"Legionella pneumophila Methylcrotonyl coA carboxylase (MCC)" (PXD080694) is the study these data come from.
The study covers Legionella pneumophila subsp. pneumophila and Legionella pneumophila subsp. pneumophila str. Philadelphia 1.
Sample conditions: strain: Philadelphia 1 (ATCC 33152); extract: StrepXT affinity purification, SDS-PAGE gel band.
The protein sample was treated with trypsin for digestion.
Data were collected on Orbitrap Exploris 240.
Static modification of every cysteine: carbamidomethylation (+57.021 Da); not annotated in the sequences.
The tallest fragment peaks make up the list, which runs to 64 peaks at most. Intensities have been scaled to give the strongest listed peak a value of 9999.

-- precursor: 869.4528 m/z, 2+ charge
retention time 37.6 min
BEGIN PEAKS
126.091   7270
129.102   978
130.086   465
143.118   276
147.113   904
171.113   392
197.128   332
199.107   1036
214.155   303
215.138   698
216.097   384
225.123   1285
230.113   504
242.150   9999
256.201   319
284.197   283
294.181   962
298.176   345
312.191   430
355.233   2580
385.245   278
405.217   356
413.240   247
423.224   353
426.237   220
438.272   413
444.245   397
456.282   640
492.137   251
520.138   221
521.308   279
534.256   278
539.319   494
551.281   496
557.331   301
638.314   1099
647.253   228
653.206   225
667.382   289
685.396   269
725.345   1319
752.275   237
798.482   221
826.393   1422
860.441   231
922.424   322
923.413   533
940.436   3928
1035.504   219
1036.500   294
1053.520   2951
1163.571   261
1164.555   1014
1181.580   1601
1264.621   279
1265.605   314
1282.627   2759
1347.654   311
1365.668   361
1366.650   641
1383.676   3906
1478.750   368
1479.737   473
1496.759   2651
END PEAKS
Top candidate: AK[+42.0106]LTTQINTSSQEFK
Est. probability: 98%
Alternatives: n/a
Mods: acetylation on K2
Molecular formula: C75H124N20O27
Theoretical neutral mass: 1736.8945 Da
Order taken from the database: A1-K2
Peak labels:
  147.113 y1
  294.181 y2
  423.224 y3
  551.281 y4
  638.314 y5
  725.345 y6
  826.393 y7
  940.436 y8
  1053.520 y9
  1181.580 y10
  1282.627 y11
  1383.676 y12
  1496.759 y13
  242.150 b2
  355.233 b3
  456.282 b4
  557.331 b5
  129.102 y1-H2O
  130.086 y1-NH3
  405.217 y3-H2O
  534.256 y4-NH3
  922.424 y8-H2O
  923.413 y8-NH3
  1035.504 y9-H2O
  1036.500 y9-NH3
  1163.571 y10-H2O
  1164.555 y10-NH3
  1264.621 y11-H2O
  1265.605 y11-NH3
  1365.668 y12-H2O
  1366.650 y12-NH3
  1478.750 y13-H2O
  1479.737 y13-NH3
  225.123 b2-NH3
  438.272 b4-H2O
  539.319 b5-H2O
  667.382 b6-H2O
  214.155 a2
  860.441 precursor-H2O(2+)
  197.128 LT-H2O internal
  215.138 LT internal
  216.097 NT internal
  230.113 TQ internal
  256.201 K[+42.0106]L-CO internal
  284.197 K[+42.0106]L internal
  385.245 K[+42.0106]LT internal
  444.245 LTTQ internal
  126.091 immonium K(ac)-NH3
  143.118 immonium K(ac)